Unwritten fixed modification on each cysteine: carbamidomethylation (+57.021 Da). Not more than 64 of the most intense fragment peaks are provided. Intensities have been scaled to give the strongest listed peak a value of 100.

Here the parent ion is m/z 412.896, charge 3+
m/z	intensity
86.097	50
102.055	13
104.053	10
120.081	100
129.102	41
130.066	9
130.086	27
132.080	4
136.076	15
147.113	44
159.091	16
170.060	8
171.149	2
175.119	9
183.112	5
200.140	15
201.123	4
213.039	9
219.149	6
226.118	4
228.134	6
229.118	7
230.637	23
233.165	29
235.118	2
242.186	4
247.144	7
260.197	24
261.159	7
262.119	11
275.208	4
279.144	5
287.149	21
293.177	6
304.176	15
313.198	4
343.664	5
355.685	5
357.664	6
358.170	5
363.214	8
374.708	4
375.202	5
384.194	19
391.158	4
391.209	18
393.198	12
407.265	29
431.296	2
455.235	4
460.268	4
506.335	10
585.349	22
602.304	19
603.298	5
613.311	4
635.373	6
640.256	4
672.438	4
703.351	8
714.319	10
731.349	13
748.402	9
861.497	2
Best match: FRSPNEVFLK
Assignment confidence: 99%
Modified residues: none
Calculated mass: 1235.6663 Da
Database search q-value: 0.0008
Protein match: Uncharacterized protein (DPMN_108715, A0A9D4K9F4)
Protein positions: 504-513
Organism: Dreissena polymorpha
Precursor neutral mass: 1235.666 Da
Order not fixed by the main ion series: F1-R2, P4-N5
Peak annotations: Imm-L/I 86.097; Imm-E 102.055; Imm-F 120.081; y1-H2O 129.102; y1-NH3 130.086; y1 147.113; internal-EV-CO 201.123; internal-VF-CO 219.149; internal-EV 229.118; internal-FL-CO 233.165; y2-H2O 242.186; internal-VF 247.144; y2 260.197; internal-FL 261.159; b2-NH3 287.149; b2 304.176; b6-NH3++ 357.664; a3 363.214; b3 391.209; y3 407.265; internal-RSPN 455.235; y4 506.335; b5 602.304; y5 635.373; a6 703.351; b6-NH3 714.319; b6 731.349

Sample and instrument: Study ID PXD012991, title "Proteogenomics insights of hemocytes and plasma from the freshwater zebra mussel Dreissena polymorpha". organism=Dreissena polymorpha. The enzyme used for digestion was trypsin. The instrument used was Q Exactive.